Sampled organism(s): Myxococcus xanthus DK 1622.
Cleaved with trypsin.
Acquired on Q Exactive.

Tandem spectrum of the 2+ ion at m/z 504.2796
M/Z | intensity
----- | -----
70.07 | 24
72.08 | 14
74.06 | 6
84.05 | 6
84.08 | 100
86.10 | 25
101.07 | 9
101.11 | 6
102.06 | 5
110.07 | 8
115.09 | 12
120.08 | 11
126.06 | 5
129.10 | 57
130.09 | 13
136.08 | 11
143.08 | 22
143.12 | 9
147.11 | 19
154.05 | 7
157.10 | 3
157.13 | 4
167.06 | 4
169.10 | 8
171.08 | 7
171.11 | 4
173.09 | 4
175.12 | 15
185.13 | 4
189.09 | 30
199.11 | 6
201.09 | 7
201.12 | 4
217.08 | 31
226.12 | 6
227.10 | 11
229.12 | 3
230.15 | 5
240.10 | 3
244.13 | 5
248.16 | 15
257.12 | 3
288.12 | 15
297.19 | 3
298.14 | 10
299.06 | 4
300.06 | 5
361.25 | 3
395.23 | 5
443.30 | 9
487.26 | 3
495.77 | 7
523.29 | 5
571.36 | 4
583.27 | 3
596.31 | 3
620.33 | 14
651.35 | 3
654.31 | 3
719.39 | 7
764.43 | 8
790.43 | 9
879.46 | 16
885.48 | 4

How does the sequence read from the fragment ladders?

The precursor is at m/z 504.2796, its charge is 2+, and its neutral mass is 1006.545 Da.

Start at 19.018 (water plus a proton) and follow the y series from the C-terminus:
y1 147.11: +128.09 = K
y2 248.16: +101.05 = T
y3 395.23: +147.07 = F
y4 523.29: +128.06 = Q
y5 651.35: +128.06 = Q
y6 764.43: +113.08 = L/I
y7 879.46: +115.03 = D
Going from the last y ion to the whole peptide (MH+): 128.09 = K

The spectrum is assigned to KDLQQFTK, calculated mass 1006.545 Da. Telling L from I takes more than these masses.

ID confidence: firm
Annotation: 147.11 is y1, 248.16 is y2, 395.23 is y3, 523.29 is y4, 651.35 is y5, 764.43 is y6, 879.46 is y7, 244.13 is b2, 129.10 is y1-H2O, 130.09 is y1-NH3, 230.15 is y2-H2O, 226.12 is b2-H2O, 227.10 is b2-NH3, 596.31 is b5-NH3, 101.11 is a1, 495.77 is precursor-NH3 2+, 74.06 is imm(T), 84.05 is imm(Q-NH3), 84.08 is imm(K-NH3), 86.10 is imm(L/I), 101.07 is imm(Q), 120.08 is imm(F)
Likely interfering peptide: SEAVGSDITK, 2+, precursor 503.76. Ions: 217.08 is b2, 288.12 is b3, 361.25 is y3, 620.33 is y6, 719.39 is y7, 790.43 is y8